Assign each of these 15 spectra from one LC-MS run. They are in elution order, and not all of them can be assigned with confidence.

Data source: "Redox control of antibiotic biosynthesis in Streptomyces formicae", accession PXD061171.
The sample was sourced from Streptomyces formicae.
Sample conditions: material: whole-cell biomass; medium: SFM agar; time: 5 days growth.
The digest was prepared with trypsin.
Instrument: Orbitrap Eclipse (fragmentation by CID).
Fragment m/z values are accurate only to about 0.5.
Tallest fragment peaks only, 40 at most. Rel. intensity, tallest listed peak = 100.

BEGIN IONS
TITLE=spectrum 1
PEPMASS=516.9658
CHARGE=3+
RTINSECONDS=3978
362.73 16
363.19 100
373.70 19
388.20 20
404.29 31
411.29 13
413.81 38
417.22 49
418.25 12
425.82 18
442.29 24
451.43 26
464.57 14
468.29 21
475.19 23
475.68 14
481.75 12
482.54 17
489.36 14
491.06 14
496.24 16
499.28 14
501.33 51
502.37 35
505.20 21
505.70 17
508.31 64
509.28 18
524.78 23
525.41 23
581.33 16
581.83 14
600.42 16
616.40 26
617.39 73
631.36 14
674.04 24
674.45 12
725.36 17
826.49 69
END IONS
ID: [+304.2071]-GFPSAGQVIVNR, 0.85
Protein: Serine protease (KY5_7358c, A0A291QLI5) | Taxon: Streptomyces formicae | Neutral mass: 1547.876 Da | Termini: one end was not made by the enzyme
Fragment assignments: y3 +VNR at 388.20, y4 +I at 501.33, y5 +V at 600.42, b6++ at 411.29, b7++ +Q at 475.19, b8++ +V at 524.78, b9++ +I at 581.33

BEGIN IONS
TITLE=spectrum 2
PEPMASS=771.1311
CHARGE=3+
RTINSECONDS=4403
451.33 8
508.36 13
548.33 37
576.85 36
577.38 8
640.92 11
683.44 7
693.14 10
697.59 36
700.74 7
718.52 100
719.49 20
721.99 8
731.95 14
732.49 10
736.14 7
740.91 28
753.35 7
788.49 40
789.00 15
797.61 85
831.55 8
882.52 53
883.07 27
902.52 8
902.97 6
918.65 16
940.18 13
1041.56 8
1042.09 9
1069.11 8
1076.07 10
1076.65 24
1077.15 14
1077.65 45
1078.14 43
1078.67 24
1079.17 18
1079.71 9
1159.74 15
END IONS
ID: [+304.2071]-GAN[+0.9840]GK[+304.2071]DQLSLPLGK[+304.2071], 0.95
Protein: Putative membrane protein (KY5_2011c, A0A291Q5N9) | Taxon: Streptomyces formicae | Neutral mass: 2310.371 Da
Fragment assignments: y1 +K[+304.2071] at 451.33, y2 +G at 508.36, y4 +PL at 718.52, y5 +L at 831.55, y6 +S at 918.65, y8 +QL at 1159.74, y11++ +GK[+304.2071]D at 882.52, y12++ +N[+0.9840] at 940.18, b3 +[+304.2071]-GAN[+0.9840] at 548.33, b6++ +GK[+304.2071]D at 576.85, b7++ +Q at 640.92, b8++ +L at 697.59, b9++ +S at 740.91, b10++ +L at 797.61, b12++ +PL at 902.52, b9-H2O++ at 731.95, b10-H2O++ at 788.49, y4 isotope at 719.49

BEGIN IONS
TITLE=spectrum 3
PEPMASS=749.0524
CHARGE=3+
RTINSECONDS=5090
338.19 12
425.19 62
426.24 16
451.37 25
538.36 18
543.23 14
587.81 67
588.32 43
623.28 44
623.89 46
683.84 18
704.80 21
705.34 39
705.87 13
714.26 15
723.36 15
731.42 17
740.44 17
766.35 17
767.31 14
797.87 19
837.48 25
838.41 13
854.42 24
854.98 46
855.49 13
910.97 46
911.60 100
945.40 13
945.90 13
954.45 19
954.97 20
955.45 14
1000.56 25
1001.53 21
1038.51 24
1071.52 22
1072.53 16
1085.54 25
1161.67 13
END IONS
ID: [+304.2071]-DAAGQIDQAAYADLLSYR, 0.90
Protein: cysteine desulfurase (KY5_2745, A0A291Q8G7) | Taxon: Streptomyces formicae | Neutral mass: 2244.135 Da | Termini: one end was not made by the enzyme
Fragment assignments: y2 +YR at 338.19, y3 +S at 425.19, y4 +L at 538.36, y6 +DL at 766.35, y7 +A at 837.48, y8 +Y at 1000.56, y9 +A at 1071.52, b9++ at 587.81, b10++ +A at 623.28, b11++ +Y at 705.34, b12++ +A at 740.44, b13++ +D at 797.87, b14++ +L at 854.42, b15++ +L at 910.97, b16++ +S at 954.97, b8-H2O at 1085.54, b12-H2O++ at 731.42, y3 isotope at 426.24, y7 isotope at 838.41, y9 isotope at 1072.53

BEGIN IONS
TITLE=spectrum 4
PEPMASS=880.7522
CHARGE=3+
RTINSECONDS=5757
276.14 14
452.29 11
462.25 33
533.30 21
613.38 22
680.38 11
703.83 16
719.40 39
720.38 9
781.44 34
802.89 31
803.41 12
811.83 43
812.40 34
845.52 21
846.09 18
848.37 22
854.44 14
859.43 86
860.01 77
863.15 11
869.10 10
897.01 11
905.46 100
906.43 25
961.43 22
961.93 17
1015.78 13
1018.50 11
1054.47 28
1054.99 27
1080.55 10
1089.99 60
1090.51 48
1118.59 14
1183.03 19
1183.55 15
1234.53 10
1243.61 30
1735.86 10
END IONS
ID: [+304.2071]-FLDTPDSYYDTLGEWAGETR, 0.99
Protein: 4-hydroxyphenylpyruvate dioxygenase (KY5_3070c, A0A291Q949) | Taxon: Streptomyces formicae | Neutral mass: 2639.235 Da | Termini: one end was not made by the enzyme
Fragment assignments: y2 +TR at 276.14, y4 +GE at 462.25, y5 +A at 533.30, y6 +W at 719.40, y7 +E at 848.37, y8 +G at 905.46, y9 +L at 1018.50, y11 +DT at 1234.53, b1 +[+304.2071]-F at 452.29, b3 +LD at 680.38, b4 +T at 781.44, b7 +PDS at 1080.55, b8 +Y at 1243.61, b9++ +Y at 703.83, b11++ +DT at 811.83, b12 +L at 1735.86, b13++ +G at 897.01, b14++ +E at 961.43, b15++ +W at 1054.47, b16++ +A at 1089.99, b17++ +G at 1118.59, b18++ +E at 1183.03, b11-H2O++ at 802.89, b12-H2O++ at 859.43, y6 isotope at 720.38, y8 isotope at 906.43

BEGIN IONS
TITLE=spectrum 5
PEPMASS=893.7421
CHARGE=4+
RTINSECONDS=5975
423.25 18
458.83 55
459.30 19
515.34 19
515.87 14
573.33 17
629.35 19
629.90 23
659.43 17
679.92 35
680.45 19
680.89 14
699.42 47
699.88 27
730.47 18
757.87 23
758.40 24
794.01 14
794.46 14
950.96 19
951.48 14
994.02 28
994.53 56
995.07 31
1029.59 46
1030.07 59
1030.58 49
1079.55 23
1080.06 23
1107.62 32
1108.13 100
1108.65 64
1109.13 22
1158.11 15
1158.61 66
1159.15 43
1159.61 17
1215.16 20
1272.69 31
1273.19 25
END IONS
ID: [+304.2071]-SAPVADALDLTGVASVVDIGGGQGHLVHTLLER, 0.90
Protein: O-methyltransferase (KY5_6672c, A0A291QIR9) | Taxon: Streptomyces formicae | Neutral mass: 3570.939 Da | Termini: one end was not made by the enzyme
Fragment assignments: y18++ at 950.96, y19++ +S at 994.53, y21++ +VA at 1079.55, y23++ +TG at 1158.61, y24++ +L at 1215.16, b4 at 659.43, b5 +A at 730.47, b6++ +D at 423.25, b8++ +AL at 515.34, b8 or y20++ at 1029.59

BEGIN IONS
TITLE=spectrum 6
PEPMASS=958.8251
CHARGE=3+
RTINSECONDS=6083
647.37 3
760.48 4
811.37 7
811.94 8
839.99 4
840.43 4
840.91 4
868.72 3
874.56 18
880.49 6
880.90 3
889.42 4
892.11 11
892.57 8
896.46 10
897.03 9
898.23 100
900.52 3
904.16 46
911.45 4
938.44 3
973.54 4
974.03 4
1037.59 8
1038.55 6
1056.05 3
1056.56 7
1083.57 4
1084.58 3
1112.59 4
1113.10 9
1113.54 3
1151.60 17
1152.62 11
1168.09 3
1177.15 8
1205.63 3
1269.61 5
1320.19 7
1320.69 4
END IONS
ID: [+304.2071]-DVQLNYNPTGSGAGITAFLQGQTAF, 0.90
Protein: Phosphate-binding protein (KY5_3809, A0A291QBG6) | Taxon: Streptomyces formicae | Neutral mass: 2873.453 Da | Termini: one end was not made by the enzyme
Fragment assignments: y8 at 911.45, y10 +TA at 1083.57, b3 +[+304.2071]-DVQ at 647.37, b4 +L at 760.48, b5 +N at 874.56, b6 +Y at 1037.59, b7 +N at 1151.60, b14++ at 839.99, b15++ +I at 896.46, b18++ +TAF at 1056.05, b19++ +L at 1112.59, b17-H2O++ at 973.54, b6 isotope at 1038.55, y10 isotope at 1084.58, b7 isotope at 1152.62

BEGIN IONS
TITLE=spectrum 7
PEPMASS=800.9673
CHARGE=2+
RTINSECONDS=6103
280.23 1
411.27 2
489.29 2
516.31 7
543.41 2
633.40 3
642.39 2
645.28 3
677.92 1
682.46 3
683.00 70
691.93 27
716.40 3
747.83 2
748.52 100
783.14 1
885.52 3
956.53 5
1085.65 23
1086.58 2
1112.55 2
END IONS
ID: [+304.2071]-LAPWLAEPTVIS, 0.90
Protein: Phosphoserine aminotransferase (serC, A0A291QAX7) | Taxon: Streptomyces formicae | Neutral mass: 1599.920 Da | Termini: one end was not made by the enzyme
Fragment assignments: y5 at 516.31, y6 +E at 645.28, y7 +A at 716.40, y10 +PWL at 1112.55, b2 +[+304.2071]-LA at 489.29, b5 +PWL at 885.52, b6 +A at 956.53, b7 +E at 1085.65, b7 isotope at 1086.58

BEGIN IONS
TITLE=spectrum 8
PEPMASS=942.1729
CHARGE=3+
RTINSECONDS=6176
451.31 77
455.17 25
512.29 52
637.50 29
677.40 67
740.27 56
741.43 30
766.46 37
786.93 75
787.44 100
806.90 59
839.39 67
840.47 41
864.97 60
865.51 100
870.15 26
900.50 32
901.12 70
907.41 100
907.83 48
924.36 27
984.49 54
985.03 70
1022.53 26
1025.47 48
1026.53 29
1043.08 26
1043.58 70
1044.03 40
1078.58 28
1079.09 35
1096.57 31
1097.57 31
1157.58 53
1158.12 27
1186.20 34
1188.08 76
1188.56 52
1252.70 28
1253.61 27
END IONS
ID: [+304.2071]-ITSAPVADALDLTGVASVVDIGGGQGH, 0.90
Protein: O-methyltransferase (KY5_6672c, A0A291QIR9) | Taxon: Streptomyces formicae | Neutral mass: 2823.497 Da | Termini: one end was not made by the enzyme
Fragment assignments: y5 at 455.17, y6 +G at 512.29, y8 +DI at 740.27, y9 +V at 839.39, y11 +SV at 1025.47, y12 +A at 1096.57, y14 +GV at 1252.70, b13++ at 787.44, b15++ +GV at 864.97, b16++ +A at 900.50, b19++ +SVV at 1043.58, b21++ +DI at 1157.58, y12-H2O at 1078.58, b4 or y15++ at 677.40, y8 isotope at 741.43, y9 isotope at 840.47, y11 isotope at 1026.53, y14 isotope at 1253.61

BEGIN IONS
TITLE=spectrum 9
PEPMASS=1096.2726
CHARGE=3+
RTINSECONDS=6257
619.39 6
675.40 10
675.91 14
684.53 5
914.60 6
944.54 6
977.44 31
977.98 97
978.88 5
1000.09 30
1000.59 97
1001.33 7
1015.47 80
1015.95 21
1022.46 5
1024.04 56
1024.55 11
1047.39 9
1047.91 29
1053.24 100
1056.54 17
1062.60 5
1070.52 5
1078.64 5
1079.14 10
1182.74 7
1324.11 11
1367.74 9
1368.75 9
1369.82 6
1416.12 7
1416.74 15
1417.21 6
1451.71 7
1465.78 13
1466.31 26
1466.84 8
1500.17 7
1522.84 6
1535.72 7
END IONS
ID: [+304.2071]-AVPLDGGPAATLPYGVVGDVAHGPEGQVLLL, 0.60
Neutral mass: 3285.796 Da
Fragment assignments: y10 at 1062.60, b7 at 914.60, b12 at 1367.74, b27++ at 1416.12, b12 isotope at 1368.75

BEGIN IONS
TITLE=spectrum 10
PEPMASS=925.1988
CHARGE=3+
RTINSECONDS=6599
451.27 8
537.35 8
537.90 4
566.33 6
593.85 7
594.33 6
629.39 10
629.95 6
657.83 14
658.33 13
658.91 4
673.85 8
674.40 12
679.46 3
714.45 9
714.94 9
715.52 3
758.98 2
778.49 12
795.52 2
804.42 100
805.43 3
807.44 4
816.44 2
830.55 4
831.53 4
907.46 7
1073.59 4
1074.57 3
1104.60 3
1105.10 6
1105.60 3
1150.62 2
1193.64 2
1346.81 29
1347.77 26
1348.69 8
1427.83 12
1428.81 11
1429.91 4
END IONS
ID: [+304.2071]-LAEIVNEIAGIPVEDVQLDK[+304.2071], 0.90
Protein: Acyl carrier protein (acpP, A0A291Q7K8) | Taxon: Streptomyces formicae | Neutral mass: 2772.575 Da | Termini: one end was not made by the enzyme
Fragment assignments: y1 +K[+304.2071] at 451.27, y2 +D at 566.33, y3 +L at 679.46, y4 +Q at 807.44, y7 +EDV at 1150.62, y9 +PV at 1346.81, y9++ at 673.85, y11++ +GI at 758.98, b5 at 830.55, b7 +NE at 1073.59, b7++ at 537.35, b9++ +IA at 629.39, b10++ +G at 657.83, b11 +I at 1427.83, b11++ at 714.45, b18++ at 1104.60, b7 isotope at 1074.57, y9 isotope at 1347.77, b11 isotope at 1428.81

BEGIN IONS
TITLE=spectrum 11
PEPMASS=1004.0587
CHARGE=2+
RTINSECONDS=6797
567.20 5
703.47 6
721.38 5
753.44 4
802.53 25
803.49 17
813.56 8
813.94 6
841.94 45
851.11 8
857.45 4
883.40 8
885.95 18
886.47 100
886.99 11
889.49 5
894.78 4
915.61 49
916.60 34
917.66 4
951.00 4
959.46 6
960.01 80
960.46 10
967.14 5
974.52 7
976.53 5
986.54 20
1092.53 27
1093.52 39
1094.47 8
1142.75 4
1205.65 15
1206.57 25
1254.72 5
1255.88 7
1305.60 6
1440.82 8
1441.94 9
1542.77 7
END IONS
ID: [+304.2071]-ADLVVLPELWTTGAFA, 0.85
Protein: N-formylglutamate deformylase (KY5_4140, A0A291QC61) | Taxon: Streptomyces formicae | Neutral mass: 2006.103 Da | Termini: one end was not made by the enzyme
Fragment assignments: y6 at 567.20, y7 +W at 753.44, y10 +PEL at 1092.53, y11 +L at 1205.65, b4 at 703.47, b5 +V at 802.53, b6 +L at 915.61, b9 +PEL at 1254.72, b10 +W at 1440.82, b6 isotope at 916.60

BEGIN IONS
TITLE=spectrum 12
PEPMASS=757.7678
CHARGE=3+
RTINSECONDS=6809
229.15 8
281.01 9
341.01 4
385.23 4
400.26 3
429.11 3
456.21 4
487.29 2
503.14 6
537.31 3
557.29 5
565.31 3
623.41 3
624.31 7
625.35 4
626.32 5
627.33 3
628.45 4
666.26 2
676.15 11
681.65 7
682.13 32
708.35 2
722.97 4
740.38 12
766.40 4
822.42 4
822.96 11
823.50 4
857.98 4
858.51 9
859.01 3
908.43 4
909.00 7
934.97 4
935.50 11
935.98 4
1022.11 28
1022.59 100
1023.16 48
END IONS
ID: [+304.2071]-GIDAAVAAVSEELLATARPI, 0.90
Protein: Chaperonin GroEL (groEL, A0A291QDT9) | Taxon: Streptomyces formicae | Neutral mass: 2270.282 Da | Termini: one end was not made by the enzyme
Fragment assignments: y2 +PI at 229.15, y3 +R at 385.23, y4 +A at 456.21, y5 +T at 557.29, y6 +A at 628.45, b14++ at 822.96, b15++ +A at 857.98, b18++ +TAR at 1022.11, b17-H2O++ or b17-NH3++ at 935.50

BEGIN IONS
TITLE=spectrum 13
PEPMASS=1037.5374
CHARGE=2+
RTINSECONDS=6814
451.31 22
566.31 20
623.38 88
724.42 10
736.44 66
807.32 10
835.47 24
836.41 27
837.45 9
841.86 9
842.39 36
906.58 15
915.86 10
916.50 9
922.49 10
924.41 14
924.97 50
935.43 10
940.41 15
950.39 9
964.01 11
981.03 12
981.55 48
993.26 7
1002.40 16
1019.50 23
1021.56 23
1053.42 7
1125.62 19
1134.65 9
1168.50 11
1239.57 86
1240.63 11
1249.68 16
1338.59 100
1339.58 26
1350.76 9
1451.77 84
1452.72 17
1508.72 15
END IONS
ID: FGFAEATTDLDAVLGDK[+304.2071], 0.99
Protein: Myo-inositol 2-dehydrogenase (KY5_0161c, A0A291Q0G0) | Taxon: Streptomyces formicae | Neutral mass: 2073.060 Da
Fragment assignments: y1 +K[+304.2071] at 451.31, y2 +D at 566.31, y3 +G at 623.38, y4 +L at 736.44, y5 +V at 835.47, y6 +A at 906.58, y7 +D at 1021.56, y8 +L at 1134.65, y9 +D at 1249.68, y10 +T at 1350.76, y11 +T at 1451.77, y15++ at 935.43, y16++ +G at 964.01, b7 at 724.42, b9 +TD at 940.41, b10 +L at 1053.42, b11 +D at 1168.50, b12 +A at 1239.57, b13 +V at 1338.59, b15 +LG at 1508.72, b8-H2O at 807.32, b12 isotope at 1240.63, b13 isotope at 1339.58, y11 isotope at 1452.72

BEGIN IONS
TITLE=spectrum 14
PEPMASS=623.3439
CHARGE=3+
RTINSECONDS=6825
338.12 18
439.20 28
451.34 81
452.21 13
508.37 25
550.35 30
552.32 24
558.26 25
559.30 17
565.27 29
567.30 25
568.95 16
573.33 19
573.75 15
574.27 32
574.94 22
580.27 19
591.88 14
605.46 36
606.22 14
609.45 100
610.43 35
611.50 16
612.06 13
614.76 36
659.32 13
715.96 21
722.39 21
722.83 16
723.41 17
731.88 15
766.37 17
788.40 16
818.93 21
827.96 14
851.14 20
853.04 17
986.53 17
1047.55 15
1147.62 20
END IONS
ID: TITLFAAVDDVLGLTYR, 0.90
Protein: Uncharacterized protein (KY5_6407c, A0A291QJ05) | Taxon: Streptomyces formicae | Neutral mass: 1867.010 Da
Fragment assignments: y2 +YR at 338.12, y3 +T at 439.20, y4 +L at 552.32, y5 +G at 609.45, y6 +L at 722.39, b10 at 1047.55, b11++ +V at 574.27, b13++ +LG at 659.32, b15++ +LT at 766.37, b5-H2O at 558.26, y5 isotope at 610.43

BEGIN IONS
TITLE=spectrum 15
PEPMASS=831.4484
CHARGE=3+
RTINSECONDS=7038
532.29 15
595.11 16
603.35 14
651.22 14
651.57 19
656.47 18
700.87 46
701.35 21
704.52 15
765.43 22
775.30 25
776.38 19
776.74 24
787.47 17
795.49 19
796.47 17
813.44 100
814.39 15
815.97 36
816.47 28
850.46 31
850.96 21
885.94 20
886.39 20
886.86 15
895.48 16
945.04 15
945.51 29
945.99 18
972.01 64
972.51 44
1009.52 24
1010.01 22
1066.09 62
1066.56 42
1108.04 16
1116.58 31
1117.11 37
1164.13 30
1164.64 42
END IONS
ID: [+304.2071]-DDVAAVLAELVETSATAGLTLE, 0.60
Neutral mass: 2491.323 Da
Fragment assignments: y5 at 532.29, y6 +A at 603.35, y7 +T at 704.52, y8 +A at 775.30, b11++ at 700.87, b12++ +E at 765.43, b13++ +T at 815.97, b15++ +SA at 895.48, b16++ +T at 945.99, b18++ +AG at 1009.52, b19++ +L at 1066.09, b20++ +T at 1116.58, b14-H2O++ at 850.46, b17-H2O++ at 972.01, b21-H2O++ at 1164.13